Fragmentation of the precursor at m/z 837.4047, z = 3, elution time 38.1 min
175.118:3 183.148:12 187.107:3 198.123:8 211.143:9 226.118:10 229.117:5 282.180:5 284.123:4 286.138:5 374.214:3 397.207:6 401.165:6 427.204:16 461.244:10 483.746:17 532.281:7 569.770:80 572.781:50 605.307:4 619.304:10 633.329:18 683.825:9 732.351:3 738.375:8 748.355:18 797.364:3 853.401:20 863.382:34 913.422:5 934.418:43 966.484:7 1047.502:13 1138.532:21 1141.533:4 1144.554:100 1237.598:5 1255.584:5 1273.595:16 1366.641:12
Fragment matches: 175.118 y1, 374.214 y3, 461.244 y4, 532.281 y5, 633.329 y6, 748.355 y7, 863.382 y8, 934.418 y9, 1047.502 y10, 1144.554 y11, 572.781 y11 2+, 1273.595 y12, 226.118 b2, 738.375 b7, 853.401 b8, 427.204 b8 2+, 966.484 b9, 483.746 b9 2+, 1138.532 b11, 569.770 b11 2+, 1237.598 b12, 619.304 b12 2+, 1366.641 b13, 683.825 b13 2+, 732.351 b14 2+, 1255.584 y12-H2O, 913.422 y18-H2O 2+, 198.123 a2, 183.148 internal PL-CO, 211.143 internal PL, 229.117 internal DL, 282.180 internal PLA, 284.123 internal DPA, 286.138 internal DLG, 397.207 internal PADL, 401.165 internal DLGD
Best match: [Carbamidomethyl]-PAKTDPADLGDVEPLADDTASQAR [0.55]
Observed mass: 2509.192 Da

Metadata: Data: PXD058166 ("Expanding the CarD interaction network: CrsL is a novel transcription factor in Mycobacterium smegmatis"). The sample was taken from Mycolicibacterium smegmatis. The sample: material: cells; genotype: CarD-FLAG; treatment: anhydrotetracycline induction; dose: 1 ng/mL anhydrotetracycline; time: exponential phase (6 h); medium: Middlebrook 7H9 with 0.2% glycerol and 0.05% Tween 80; extract: anti-FLAG immunoprecipitation eluate. Digestion protease: trypsin. Fragmentation was carried out by HCD, with Orbitrap Fusion Lumos as the instrument.